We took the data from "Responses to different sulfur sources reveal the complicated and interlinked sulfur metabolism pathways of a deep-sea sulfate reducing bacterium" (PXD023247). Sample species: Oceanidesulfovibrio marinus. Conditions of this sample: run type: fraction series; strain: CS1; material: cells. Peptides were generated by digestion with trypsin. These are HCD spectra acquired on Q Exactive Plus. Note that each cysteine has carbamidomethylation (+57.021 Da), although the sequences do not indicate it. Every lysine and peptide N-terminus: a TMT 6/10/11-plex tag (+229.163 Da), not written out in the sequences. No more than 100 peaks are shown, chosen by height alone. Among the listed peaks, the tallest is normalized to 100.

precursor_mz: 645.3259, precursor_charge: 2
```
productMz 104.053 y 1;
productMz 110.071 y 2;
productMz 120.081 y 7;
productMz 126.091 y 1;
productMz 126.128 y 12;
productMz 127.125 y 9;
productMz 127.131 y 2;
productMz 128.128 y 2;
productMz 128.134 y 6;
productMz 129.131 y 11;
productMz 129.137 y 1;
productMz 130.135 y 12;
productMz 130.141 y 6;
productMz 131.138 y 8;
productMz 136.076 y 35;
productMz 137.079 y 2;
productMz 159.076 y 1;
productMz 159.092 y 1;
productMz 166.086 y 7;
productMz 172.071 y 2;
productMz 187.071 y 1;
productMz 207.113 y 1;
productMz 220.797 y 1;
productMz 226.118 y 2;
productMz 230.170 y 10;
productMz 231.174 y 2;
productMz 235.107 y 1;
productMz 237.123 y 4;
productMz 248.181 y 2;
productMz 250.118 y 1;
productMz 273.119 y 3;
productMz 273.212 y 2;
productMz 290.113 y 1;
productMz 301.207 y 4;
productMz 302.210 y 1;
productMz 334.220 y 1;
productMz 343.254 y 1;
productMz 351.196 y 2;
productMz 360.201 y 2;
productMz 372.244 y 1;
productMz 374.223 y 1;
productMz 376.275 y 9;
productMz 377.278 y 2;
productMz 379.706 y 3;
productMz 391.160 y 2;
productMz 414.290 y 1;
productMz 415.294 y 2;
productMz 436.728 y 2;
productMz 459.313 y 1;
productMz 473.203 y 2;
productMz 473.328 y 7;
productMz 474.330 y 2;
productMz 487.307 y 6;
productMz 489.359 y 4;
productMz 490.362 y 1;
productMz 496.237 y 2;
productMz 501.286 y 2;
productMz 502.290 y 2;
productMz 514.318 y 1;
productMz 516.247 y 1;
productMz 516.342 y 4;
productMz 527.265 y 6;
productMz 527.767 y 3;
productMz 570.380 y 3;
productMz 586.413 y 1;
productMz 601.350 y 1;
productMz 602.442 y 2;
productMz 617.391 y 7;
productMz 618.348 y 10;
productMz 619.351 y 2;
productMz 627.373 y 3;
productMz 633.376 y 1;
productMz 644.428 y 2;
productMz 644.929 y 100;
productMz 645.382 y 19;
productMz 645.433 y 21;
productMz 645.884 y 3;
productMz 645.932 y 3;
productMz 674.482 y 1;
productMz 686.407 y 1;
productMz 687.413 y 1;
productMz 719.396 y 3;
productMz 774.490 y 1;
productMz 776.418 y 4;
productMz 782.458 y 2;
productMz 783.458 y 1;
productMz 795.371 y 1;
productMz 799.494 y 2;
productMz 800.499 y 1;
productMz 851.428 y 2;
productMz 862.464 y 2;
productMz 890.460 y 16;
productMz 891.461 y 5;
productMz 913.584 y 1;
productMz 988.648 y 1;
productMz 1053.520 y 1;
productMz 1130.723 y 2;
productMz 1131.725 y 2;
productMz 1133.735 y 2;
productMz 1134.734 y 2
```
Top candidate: GSIMTGNYAF - firm, 99%
PTMs: only the fixed ones
Elemental formula: C55[13C]4H89N12[15N]O17S
Monoisotopic mass: 1288.6325 Da
Share of listed intensity explained: 41%
Bond coverage: 8 of 9
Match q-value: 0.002
Stretches of unproven order: G1-S2
Labelled peaks: 104.05 [immonium M], 120.08 [immonium F], 126.13 [reporter ion], 127.13 [reporter ion], 127.13 [reporter ion], 128.13 [reporter ion], 128.13 [reporter ion], 129.13 [reporter ion], 129.14 [reporter ion], 130.14 [reporter ion], 130.14 [reporter ion], 131.14 [reporter ion], 136.08 [immonium Y], 137.08 [immonium Y M+1], 166.09 [y1], 230.17 [cleaved tag], 231.17 [cleaved tag M+1], 237.12 [y2], 273.12 [internal TGN], 374.22 [b2], 459.31 [a3], 487.31 [b3], 618.35 [b4], 619.35 [b4 M+1], 719.40 [b5], 776.42 [b6], 862.46 [a7], 890.46 [b7], 891.46 [b7 M+1], 1053.52 [b8]